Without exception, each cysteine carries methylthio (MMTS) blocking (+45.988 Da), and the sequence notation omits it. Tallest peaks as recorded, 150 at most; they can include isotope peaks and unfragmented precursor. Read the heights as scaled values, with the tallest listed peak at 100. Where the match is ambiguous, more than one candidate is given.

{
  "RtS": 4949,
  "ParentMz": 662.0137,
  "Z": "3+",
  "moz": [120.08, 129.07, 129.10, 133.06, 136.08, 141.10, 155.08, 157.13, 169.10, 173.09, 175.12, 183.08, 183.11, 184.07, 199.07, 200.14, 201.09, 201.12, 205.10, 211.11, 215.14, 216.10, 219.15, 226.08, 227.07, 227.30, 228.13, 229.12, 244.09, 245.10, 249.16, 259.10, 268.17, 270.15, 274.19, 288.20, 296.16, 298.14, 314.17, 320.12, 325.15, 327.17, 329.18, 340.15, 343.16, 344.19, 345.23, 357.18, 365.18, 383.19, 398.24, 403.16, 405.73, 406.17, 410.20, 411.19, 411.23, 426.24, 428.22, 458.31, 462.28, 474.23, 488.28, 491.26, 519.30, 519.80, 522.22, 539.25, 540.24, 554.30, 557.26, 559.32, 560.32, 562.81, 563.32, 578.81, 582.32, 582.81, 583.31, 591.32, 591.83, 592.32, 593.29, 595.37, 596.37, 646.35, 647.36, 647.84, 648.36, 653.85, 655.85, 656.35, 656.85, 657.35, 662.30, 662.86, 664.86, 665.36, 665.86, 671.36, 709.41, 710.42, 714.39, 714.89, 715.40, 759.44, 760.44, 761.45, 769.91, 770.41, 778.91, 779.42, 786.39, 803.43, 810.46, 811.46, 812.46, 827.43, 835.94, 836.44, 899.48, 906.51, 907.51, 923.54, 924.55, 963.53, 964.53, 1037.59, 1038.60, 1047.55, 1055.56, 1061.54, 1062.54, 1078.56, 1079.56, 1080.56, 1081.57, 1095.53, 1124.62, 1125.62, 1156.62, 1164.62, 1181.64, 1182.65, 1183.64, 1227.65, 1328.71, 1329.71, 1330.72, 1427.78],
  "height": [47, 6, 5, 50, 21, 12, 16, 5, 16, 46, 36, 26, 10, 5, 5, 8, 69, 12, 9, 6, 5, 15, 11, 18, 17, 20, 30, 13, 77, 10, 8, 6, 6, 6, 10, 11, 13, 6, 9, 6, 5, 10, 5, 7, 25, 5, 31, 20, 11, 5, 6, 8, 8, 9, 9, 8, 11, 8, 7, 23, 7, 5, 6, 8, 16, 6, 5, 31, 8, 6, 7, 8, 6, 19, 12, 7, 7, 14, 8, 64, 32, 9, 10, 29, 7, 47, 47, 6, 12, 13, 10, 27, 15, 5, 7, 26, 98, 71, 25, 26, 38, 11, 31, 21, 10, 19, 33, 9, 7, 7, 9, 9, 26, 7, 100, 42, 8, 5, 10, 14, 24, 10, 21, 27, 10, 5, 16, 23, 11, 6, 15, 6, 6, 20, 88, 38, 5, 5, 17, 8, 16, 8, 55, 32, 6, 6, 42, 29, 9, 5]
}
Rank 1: EALNEVFGSNITNHLAVR, high, 99%
Molecular formula: C86H138N26O28; Calculated monoisotopic mass: 1983.0174 Da; Share of listed intensity explained: 64%; Bond coverage: 16 of 17; Order taken from the database: E1-A2
Interpreted peaks: y1 +R at 175.12, y2 +V at 274.19, y3 +A at 345.23, y4 +L at 458.31, y5 +H at 595.37, y6 +N at 709.41, y7 +T at 810.46, y7 2+ at 405.73, y8 +I at 923.54, y8 2+ at 462.28, y9 +N at 1037.59, y9 2+ at 519.30, y10 +S at 1124.62, y10 2+ at 562.81, y11 +G at 1181.64, y11 2+ at 591.32, y12 +F at 1328.71, y12 2+ at 664.86, y13 +V at 1427.78, y13 2+ at 714.39, y14 2+ +E at 778.91, y15 2+ +N at 835.94, b2 +EA at 201.09, b3 +L at 314.17, b4 +N at 428.22, b5 +E at 557.26, y8-NH3 at 906.51, y10-NH3 2+ at 554.30, y11-NH3 at 1164.62, y11-H2O 2+ at 582.32, y11-NH3 2+ at 582.81, y12-H2O 2+ at 655.85, y14-H2O 2+ at 769.91, y15-NH3 2+ at 827.43, b2-H2O at 183.08, b3-H2O at 296.16, b4-H2O at 410.20, b4-NH3 at 411.19, b5-H2O at 539.25, a2 at 173.09, internal LN-CO at 200.14, internal EV-CO at 201.12, internal FG at 205.10, internal EV-H2O at 211.11, internal IT at 215.14, internal TN at 216.10, internal NE-H2O at 226.08, internal LN at 228.13, internal EV at 229.12, internal NE at 244.09, internal GSN at 259.10, internal NEV-H2O at 325.15, internal NIT at 329.18, internal NEV at 343.16, internal LNE at 357.18, internal FGSN at 406.17, F immonium at 120.08, internal NE isotope at 245.10, y9 2+ isotope at 519.80, y10 2+ isotope at 563.32, y11-NH3 2+ isotope at 583.31, y11 2+ isotope at 591.83, y11 2+ 2nd isotope at 592.32, y5 isotope at 596.37, y12 2+ isotope at 665.36, y12 2+ 2nd isotope at 665.86, y6 isotope at 710.42, y13 2+ isotope at 714.89, y13 2+ 2nd isotope at 715.40, y14-H2O 2+ isotope at 770.41, y14 2+ isotope at 779.42, y7 isotope at 811.46, y7 2nd isotope at 812.46, y15 2+ isotope at 836.44, y8 isotope at 924.55, y9 isotope at 1038.60, y10 isotope at 1125.62, y11 isotope at 1182.65, y11 2nd isotope at 1183.64, y12 isotope at 1329.71, y12 2nd isotope at 1330.72

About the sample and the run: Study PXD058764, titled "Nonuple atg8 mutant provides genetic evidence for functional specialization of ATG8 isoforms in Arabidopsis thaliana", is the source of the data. Organism of origin: Arabidopsis thaliana. Experimental condition: strain: Col-0; material: seedlings, 7-day-old; extract: streptavidin pull-down of biotinylated proteins, on-bead trypsin digest. Digestion enzyme: trypsin. The peptide ions were fragmented by HCD; the mass spectrometer was Orbitrap Exploris 480.